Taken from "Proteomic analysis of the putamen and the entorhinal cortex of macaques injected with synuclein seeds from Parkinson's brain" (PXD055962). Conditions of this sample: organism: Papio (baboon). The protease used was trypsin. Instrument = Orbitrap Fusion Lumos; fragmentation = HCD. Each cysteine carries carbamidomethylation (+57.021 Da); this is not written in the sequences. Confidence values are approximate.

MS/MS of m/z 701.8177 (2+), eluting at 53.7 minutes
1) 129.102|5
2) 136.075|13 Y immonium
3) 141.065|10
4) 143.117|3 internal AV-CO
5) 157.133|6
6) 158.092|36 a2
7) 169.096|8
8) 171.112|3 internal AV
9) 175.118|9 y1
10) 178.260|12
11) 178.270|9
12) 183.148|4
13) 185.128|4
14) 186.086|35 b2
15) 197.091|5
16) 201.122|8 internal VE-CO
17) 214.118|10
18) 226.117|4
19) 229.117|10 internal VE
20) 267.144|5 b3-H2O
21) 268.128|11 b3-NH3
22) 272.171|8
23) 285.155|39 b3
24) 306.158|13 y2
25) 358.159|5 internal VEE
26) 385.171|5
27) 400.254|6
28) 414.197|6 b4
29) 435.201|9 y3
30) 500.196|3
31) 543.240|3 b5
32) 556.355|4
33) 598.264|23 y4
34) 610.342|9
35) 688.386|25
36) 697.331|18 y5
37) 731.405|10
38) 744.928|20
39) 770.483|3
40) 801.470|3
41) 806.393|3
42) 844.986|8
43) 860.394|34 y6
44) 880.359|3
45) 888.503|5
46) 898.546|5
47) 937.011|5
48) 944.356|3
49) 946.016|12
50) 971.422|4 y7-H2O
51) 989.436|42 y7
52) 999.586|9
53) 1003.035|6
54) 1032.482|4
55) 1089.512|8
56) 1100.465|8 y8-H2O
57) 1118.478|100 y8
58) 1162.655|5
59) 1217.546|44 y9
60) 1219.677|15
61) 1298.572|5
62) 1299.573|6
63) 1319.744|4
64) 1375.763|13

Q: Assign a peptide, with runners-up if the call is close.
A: {"NAVEEYVYEMR": "almost certain, 99%"}

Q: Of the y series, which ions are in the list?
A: y1, y2, y3, y4, y5, y6, y7, y8 and y9.

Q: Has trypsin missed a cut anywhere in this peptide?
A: Count: 0.